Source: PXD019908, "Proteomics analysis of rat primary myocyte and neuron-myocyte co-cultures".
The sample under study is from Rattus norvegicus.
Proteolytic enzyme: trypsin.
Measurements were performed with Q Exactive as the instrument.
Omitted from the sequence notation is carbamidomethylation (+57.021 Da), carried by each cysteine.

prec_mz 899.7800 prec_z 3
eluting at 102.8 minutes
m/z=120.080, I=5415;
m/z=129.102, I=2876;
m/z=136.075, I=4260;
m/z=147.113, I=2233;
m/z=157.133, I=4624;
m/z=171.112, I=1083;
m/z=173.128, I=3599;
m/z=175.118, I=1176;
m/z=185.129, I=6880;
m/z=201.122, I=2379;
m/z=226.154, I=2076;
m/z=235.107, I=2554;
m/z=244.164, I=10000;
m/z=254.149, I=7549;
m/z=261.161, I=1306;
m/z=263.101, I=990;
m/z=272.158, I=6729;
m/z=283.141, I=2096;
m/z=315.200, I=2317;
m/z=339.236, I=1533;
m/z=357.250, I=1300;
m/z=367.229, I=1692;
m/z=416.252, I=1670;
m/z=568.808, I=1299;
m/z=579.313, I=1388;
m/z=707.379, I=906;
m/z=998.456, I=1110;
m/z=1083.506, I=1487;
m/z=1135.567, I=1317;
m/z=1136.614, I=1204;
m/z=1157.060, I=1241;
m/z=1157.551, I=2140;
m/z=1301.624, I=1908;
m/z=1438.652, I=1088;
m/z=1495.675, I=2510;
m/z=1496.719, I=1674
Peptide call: LASLFGLDQASVGHGNEFFQYTAPK, probability 0.99
Calculated monoisotopic mass: 2696.3235 Da; Error: -2.0 ppm; Explained intensity: 84%; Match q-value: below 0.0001; From protein: peptidylprolyl isomerase (Fkbp15, A0A8I6A7U0); Location: 21-45; Organism: Rattus norvegicus; Residues the ladder does not order: L1-A2, G6-L7, D8-V12, G15-F19
Assignments: [(120.080, "Imm-F"), (129.102, "y1-18"), (136.075, "Imm-Y"), (147.113, "y1"), (157.133, "a2"), (171.112, "GL internal"), (173.128, "SL-28 internal"), (185.129, "b2"), (201.122, "SL internal"), (226.154, "y2-18"), (244.164, "y2"), (254.149, "b3-18"), (261.161, "LF internal"), (272.158, "b3"), (315.200, "y3"), (367.229, "b4-18"), (416.252, "y4"), (579.313, "y5"), (707.379, "y6"), (998.456, "y18^2+"), (1083.506, "y20^2+"), (1157.060, "y21^2+"), (1157.551, "y21^2+ M+1"), (1301.624, "y11"), (1438.652, "y12"), (1495.675, "y13")]